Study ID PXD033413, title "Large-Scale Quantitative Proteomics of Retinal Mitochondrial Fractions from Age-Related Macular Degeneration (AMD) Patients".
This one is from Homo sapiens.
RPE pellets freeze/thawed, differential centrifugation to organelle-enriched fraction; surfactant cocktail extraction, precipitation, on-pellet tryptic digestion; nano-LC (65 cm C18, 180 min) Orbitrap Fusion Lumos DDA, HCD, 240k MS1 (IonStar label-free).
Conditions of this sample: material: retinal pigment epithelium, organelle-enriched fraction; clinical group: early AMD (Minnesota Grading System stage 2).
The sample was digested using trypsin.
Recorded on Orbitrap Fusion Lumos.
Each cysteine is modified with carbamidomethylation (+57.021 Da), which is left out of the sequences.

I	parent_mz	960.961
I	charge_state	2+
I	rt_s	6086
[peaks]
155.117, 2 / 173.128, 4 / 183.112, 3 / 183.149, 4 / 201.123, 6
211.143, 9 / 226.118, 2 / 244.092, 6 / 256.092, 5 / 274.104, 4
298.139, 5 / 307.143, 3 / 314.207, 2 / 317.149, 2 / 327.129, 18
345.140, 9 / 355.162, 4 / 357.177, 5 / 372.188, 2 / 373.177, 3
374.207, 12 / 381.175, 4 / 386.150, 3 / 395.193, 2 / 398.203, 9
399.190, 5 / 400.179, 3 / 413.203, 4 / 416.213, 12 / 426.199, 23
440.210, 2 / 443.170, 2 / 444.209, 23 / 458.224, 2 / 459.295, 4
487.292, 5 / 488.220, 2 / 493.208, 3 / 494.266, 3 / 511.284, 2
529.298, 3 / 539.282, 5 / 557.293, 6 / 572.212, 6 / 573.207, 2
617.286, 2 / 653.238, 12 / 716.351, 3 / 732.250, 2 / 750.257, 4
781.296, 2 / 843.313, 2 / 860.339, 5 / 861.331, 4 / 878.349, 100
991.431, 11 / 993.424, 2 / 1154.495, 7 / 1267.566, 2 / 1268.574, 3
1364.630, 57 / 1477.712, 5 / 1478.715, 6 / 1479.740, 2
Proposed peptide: AGDTVIPLYIPQCGECK
Confidence in the match: firm
Not ruled out: none found
Chemical formula: C83H133N21O27S2; Intensity explained: 80%; Cleavages seen: 11 of 16; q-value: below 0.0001; Precursor neutral mass: 1919.907 Da; Stretches of unproven order: A1-D3, P7-L8, G14-E15, C16-K17
Assigned peaks:
y2: 307.14
y4: 493.21
y5: 653.24
y6: 781.30
y7: 878.35
y8: 991.43
y9: 1154.50
y11: 1364.63
y12: 1477.71
b3: 244.09
b4: 345.14
b5: 444.21
b6: 557.29
y7-H2O: 860.34
b4-H2O: 327.13
b5-H2O: 426.20
b6-H2O: 539.28
a5: 416.21
a6: 529.30
internal TV-CO: 173.13
internal TV-H2O: 183.11
internal IP-CO: 183.15
internal TV: 201.12
internal IP: 211.14
internal PQ: 226.12
internal GDT-H2O: 256.09
internal GDT: 274.10
internal TVI: 314.21
internal PLY: 374.21
internal PQC: 386.15
internal PQCG: 443.17
internal IPLY: 487.29
internal PQCGE: 572.21
y12 iso1: 1478.72